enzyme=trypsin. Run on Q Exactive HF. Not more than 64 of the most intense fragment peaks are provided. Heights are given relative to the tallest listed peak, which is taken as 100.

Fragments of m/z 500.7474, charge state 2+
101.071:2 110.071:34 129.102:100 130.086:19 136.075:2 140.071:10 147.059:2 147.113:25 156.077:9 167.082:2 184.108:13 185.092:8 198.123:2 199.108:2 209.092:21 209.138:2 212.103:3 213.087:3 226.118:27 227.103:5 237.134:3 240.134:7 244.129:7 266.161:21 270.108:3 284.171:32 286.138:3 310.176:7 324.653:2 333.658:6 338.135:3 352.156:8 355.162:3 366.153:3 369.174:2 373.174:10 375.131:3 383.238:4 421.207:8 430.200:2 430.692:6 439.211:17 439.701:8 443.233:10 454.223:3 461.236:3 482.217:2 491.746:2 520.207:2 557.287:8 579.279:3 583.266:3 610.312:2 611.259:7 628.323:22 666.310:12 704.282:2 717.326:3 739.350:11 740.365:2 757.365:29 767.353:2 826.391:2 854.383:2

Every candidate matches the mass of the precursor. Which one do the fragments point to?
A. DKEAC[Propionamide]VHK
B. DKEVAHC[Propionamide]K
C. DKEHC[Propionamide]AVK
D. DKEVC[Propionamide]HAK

Answer: A
The counts of b and y ions that match are 11 for A, 7 for B, 7 for C and 7 for D.

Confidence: probable, 90%
Ion assignments:
- 110.07: H immonium
- 129.10: y(1)-H2O
- 130.09: y(1)-NH3
- 147.11: y(1)
- 209.14: int(VH-CO)
- 226.12: b(2)-H2O
- 227.10: b(2)-NH3
- 237.13: int(VH)
- 244.13: b(2)
- 266.16: y(2)-H2O
- 284.17: y(2)
- 355.16: b(3)-H2O
- 373.17: b(3)
- 375.13: int(EAC[Propionamide])
- 383.24: y(3)
- 443.23: y(7)++
- 482.22: int(AC[Propionamide]VH)
- 491.75: p-H2O++
- 557.29: y(4)
- 628.32: y(5)
- 717.33: b(6)
- 739.35: y(6)-H2O
- 757.37: y(6)
- 826.39: a(7)
- 854.38: b(7)